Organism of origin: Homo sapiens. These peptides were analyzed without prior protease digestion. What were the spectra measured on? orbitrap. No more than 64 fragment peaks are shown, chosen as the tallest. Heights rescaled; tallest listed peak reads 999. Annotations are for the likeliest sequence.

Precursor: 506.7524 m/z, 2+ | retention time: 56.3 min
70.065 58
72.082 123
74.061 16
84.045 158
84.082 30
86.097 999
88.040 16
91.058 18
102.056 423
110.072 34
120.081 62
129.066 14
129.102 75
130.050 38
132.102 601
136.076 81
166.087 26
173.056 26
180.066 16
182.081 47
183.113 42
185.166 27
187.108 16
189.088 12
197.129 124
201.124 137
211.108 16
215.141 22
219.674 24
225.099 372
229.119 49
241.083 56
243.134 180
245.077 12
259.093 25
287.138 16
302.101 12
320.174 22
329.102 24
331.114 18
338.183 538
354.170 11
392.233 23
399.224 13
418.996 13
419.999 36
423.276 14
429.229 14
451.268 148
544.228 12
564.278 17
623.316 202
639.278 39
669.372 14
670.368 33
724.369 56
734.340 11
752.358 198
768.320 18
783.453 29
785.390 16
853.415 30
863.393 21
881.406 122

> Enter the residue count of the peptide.
It contains 9 residues.

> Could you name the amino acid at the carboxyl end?
It is leucine or isoleucine (L/I).

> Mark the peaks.
- 132.102: y1
- 225.099: b2
- 338.183: b3
- 451.268: b4
- 623.316: b6
- 752.358: b7
- 881.406: b8
- 243.134: y2-H2O
- 544.228: y5-H2O
- 320.174: b3-H2O
- 863.393: b8-H2O
- 724.369: a7
- 173.056: int GD
- 241.083: int EE-H2O
- 245.077: int DE
- 259.093: int EE
- 302.101: int GDE
- 399.224: int IIGD
- 84.045: E-H2O immonium
- 86.097: L/I immonium
- 88.040: D immonium
- 102.056: E immonium
- 110.072: H immonium

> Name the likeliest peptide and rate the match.
SHIIGDEEI
Probability correct: 99%

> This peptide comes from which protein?
Leucine-rich repeat-containing protein 41 (LRRC41, Q15345), residues 576 to 584.

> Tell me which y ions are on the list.
y1.